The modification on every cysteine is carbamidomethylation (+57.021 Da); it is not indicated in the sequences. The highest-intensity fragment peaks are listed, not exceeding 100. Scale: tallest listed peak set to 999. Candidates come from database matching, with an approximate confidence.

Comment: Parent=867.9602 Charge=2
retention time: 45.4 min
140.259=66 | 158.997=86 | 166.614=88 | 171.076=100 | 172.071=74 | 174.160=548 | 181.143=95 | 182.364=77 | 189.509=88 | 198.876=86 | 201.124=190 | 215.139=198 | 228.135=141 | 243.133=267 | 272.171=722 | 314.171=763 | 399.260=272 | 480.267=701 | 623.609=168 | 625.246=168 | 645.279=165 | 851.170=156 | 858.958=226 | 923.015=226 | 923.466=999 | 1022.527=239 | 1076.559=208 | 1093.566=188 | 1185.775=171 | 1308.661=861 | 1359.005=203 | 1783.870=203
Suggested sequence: ELAIGGTAVGTGLN[+0.9840]AHPR [0.90]
Chemical formula: C74H123N23O25
Monoisotopic mass: 1733.9060 Da
Residues the ladder does not order: E1-L2, G5-T7, G10-N14, A15-H16, P17-R18
Fragment assignments: 272.171 = y2, 480.267 = y4, 923.466 = y9, 1022.527 = y10, 1093.566 = y11, 1308.661 = y14, 243.133 = b2, 314.171 = b3, 215.139 = a2, 858.958 = parent-H2O++, 228.135 = int. IGG

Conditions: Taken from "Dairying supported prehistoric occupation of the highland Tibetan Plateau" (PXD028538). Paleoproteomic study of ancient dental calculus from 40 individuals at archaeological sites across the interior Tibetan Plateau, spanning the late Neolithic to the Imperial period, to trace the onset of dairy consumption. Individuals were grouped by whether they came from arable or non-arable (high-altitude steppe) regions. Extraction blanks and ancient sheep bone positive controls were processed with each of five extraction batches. Sample details: extract: SP3 protein extraction, tryptic peptides. Protease used: trypsin. Note that the instrument was Q Exactive.